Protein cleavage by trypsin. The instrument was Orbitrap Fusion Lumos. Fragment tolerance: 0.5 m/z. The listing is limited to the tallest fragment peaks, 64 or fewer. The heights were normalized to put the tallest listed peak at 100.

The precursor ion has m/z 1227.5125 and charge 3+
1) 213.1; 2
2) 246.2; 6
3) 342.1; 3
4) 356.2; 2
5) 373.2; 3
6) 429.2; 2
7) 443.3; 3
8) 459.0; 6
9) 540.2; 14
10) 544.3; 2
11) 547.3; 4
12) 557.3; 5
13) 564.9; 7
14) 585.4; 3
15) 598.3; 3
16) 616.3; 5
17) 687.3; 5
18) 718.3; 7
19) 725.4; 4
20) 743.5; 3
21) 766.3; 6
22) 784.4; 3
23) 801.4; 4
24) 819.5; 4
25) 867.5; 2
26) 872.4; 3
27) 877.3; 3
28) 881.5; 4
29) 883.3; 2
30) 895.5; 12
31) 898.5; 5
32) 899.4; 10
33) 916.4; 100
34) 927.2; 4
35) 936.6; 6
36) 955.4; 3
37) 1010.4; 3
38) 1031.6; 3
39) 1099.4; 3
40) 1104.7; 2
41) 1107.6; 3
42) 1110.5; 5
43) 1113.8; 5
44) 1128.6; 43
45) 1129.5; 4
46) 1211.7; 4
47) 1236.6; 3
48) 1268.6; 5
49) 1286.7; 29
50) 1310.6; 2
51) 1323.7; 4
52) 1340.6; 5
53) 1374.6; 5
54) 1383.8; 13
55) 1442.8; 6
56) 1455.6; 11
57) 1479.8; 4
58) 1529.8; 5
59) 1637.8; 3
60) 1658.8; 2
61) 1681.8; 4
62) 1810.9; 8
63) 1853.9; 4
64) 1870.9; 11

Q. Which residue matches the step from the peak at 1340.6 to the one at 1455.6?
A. The gap comes to 115.0. The residue that fits is aspartate (D), residue mass 115.0.

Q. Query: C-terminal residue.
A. Arginine, R.

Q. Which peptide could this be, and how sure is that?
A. (ac)-SNEKDANDPPTEDPEEPDESGVGTPDPTGNGEDAR
Certainty: 0.99

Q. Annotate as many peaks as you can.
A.
mz,ion
246.2,y2
547.3,y5
718.3,y7
819.5,y8
1031.6,y10
1128.6,y11
564.9,y11++
1286.7,y13
1442.8,y15
1529.8,y16
1658.8,y17
1870.9,y19
1113.8,y22++
373.2,b3
616.3,b5
687.3,b6
1340.6,b12
1455.6,b13
1681.8,b15
1810.9,b16
356.2,b3-NH3
598.3,b5-H2O
784.4,b7-NH3
899.4,b8-NH3 or y9-NH3
916.4,y9 or b8
1129.5,y11 M+1

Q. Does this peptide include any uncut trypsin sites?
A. 1 left uncut: after K4.